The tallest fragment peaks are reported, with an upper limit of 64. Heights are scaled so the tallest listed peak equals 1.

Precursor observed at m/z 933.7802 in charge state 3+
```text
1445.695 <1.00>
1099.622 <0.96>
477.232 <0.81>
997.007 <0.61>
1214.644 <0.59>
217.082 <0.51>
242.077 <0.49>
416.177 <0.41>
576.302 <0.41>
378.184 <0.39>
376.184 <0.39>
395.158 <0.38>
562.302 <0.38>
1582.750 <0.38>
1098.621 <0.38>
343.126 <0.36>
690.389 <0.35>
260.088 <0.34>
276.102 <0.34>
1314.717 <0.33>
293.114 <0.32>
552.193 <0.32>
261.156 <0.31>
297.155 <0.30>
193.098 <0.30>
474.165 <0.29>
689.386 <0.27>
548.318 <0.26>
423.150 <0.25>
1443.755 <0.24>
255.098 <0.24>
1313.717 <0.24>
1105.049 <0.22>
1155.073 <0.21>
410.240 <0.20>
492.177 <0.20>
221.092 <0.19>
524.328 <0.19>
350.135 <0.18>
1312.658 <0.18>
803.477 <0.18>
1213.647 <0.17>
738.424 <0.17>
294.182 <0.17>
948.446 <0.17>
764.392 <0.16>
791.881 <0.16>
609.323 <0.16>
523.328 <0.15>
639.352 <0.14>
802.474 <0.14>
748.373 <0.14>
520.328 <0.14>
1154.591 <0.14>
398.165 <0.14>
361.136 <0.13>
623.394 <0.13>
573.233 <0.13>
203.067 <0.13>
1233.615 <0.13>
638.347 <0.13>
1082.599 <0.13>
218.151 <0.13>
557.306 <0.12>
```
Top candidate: SESGMVTDPITVHPDATLAEADALC(cam)AK
How sure: 50%
Could also be: SESGMVTDPITVHPDATLAEADAIC(cam)AK [50%]
I/L variants: identical fragment masses.
Neutral mass: 2798.319 Da
Peaks accounted for under the best match: b(2) = 217.082; y(2) = 218.151; internal SGM = 276.102; b(4)-H2O = 343.126; b(4) = 361.136; y(3) = 378.184; b(5)-H2O = 474.165; b(5) = 492.177; internal PITVH = 548.318; y(5) = 562.302; b(6)-H2O = 573.233; y(7) = 748.373; y(15)++ = 791.881; y(9) = 948.446; y(19)++ = 997.007; y(21)++ = 1105.049; y(12) = 1233.615; y(14) = 1445.695; y(15) = 1582.750

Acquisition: Sample organism: Streptomyces peucetius subsp. caesius. The proteins were cleaved with trypsin. Which instrument and fragmentation? Q Exactive HF and HCD.